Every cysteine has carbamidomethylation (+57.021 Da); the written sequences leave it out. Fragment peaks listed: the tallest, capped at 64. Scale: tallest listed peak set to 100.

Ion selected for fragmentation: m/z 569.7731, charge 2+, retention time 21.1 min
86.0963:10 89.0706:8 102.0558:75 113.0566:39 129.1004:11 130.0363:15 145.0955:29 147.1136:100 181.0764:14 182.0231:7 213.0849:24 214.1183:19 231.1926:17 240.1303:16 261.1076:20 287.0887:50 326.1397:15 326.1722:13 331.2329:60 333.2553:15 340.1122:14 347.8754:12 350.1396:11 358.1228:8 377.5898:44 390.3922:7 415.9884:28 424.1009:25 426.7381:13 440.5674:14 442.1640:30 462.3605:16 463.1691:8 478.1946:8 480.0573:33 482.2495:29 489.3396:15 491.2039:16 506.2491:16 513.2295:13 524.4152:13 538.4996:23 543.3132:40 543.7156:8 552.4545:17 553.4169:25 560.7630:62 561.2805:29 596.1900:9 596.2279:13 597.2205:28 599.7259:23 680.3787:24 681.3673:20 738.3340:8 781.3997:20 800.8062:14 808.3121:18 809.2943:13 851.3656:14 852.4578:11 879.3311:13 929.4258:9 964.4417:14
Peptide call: (fo)-EEATHPDALK
Match confidence: 75%
Precursor neutral mass: 1137.532 Da
Annotation:
86.0963 10 imm L/I
89.0706 8 unassigned
102.0558 75 imm E
113.0566 39 unassigned
129.1004 11 unassigned
130.0363 15 unassigned
145.0955 29 unassigned
147.1136 100 y1
181.0764 14 unassigned
182.0231 7 unassigned
213.0849 24 unassigned
214.1183 19 unassigned
231.1926 17 unassigned
240.1303 16 unassigned
261.1076 20 unassigned
287.0887 50 b2
326.1397 15 unassigned
326.1722 13 unassigned
331.2329 60 y3
333.2553 15 unassigned
340.1122 14 b3-H2O
347.8754 12 unassigned
350.1396 11 unassigned
358.1228 8 b3
377.5898 44 unassigned
390.3922 7 unassigned
415.9884 28 unassigned
424.1009 25 unassigned
426.7381 13 y8^2+
440.5674 14 unassigned
442.1640 30 unassigned
462.3605 16 unassigned
463.1691 8 unassigned
478.1946 8 unassigned
480.0573 33 unassigned
482.2495 29 y9-H2O^2+
489.3396 15 unassigned
491.2039 16 unassigned
506.2491 16 unassigned
513.2295 13 unassigned
524.4152 13 unassigned
538.4996 23 unassigned
543.3132 40 y5
543.7156 8 unassigned
552.4545 17 unassigned
553.4169 25 unassigned
560.7630 62 prec-H2O^2+
561.2805 29 unassigned
596.1900 9 unassigned
596.2279 13 b5
597.2205 28 unassigned
599.7259 23 unassigned
680.3787 24 y6
681.3673 20 unassigned
738.3340 8 unassigned
781.3997 20 unassigned
800.8062 14 unassigned
808.3121 18 b7
809.2943 13 unassigned
851.3656 14 unassigned
852.4578 11 y8
879.3311 13 b8
929.4258 9 unassigned
964.4417 14 unassigned

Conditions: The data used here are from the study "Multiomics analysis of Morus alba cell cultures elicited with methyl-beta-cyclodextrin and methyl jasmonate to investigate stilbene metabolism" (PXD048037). The sample comes from Morus alba. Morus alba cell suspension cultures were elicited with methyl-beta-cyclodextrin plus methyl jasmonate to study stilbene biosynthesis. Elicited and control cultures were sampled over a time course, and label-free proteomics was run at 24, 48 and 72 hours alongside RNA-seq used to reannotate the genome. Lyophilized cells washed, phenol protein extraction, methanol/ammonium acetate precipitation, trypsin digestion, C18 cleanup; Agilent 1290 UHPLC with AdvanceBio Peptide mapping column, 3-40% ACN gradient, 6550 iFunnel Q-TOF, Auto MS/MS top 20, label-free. Recorded for this sample: material: suspension culture cells; extract: total protein, phenol extraction, tryptic digest; time: 48 h. Enzymatic digestion was performed using trypsin. Fragmentation by CID; spectra measured on 6550 iFunnel Q-TOF LC/MS.